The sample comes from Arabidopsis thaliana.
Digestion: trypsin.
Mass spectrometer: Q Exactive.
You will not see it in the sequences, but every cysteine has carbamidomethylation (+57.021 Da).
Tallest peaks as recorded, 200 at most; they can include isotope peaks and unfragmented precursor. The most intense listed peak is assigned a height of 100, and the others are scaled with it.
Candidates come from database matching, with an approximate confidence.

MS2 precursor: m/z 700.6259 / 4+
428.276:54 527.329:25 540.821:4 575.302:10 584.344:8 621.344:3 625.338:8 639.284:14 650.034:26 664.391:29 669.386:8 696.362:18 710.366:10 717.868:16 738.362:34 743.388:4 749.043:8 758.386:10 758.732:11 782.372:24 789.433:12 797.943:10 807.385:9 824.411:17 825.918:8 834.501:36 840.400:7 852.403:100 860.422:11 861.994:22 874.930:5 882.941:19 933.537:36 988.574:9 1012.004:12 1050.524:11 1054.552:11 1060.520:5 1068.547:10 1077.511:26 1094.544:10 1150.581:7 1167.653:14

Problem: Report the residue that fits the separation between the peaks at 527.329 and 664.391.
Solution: The gap comes to 137.062. The residue that fits is histidine (H), residue mass 137.059.

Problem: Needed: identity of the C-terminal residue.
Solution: It is arginine (R).

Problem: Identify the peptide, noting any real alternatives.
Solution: RDYFGVNPQKQEGLSFVGLHVPVGR
Est. probability: 0.99

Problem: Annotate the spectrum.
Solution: y5 = 527.329 | y10^2 = 540.821 | y11^2 = 584.344 | b5 = 639.284 | y18^3 = 650.034 | y6 = 664.391 | y13^2 = 669.386 | p-NH3^4 = 696.362 | a6 = 710.366 | b6 = 738.362 | b20^3 = 758.386 | y15-NH3^2 = 789.433 | y15^2 = 797.943 | a7 = 824.411 | y8 = 834.501 | b7 = 852.403 | b15^2 = 860.422 | y16^2 = 861.994 | b18^2 = 1012.004 | b19^2 = 1068.547 | b9 = 1077.511 | y11 = 1167.653

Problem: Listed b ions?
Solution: b5, b6, b7, b9, b15, b18, b19 and b20.

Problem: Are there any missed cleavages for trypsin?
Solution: Cleavage was missed after R1 and K10, for a total of 2.

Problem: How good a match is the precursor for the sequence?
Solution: The m/z calculates to 700.6227, so the error is +4.6 ppm.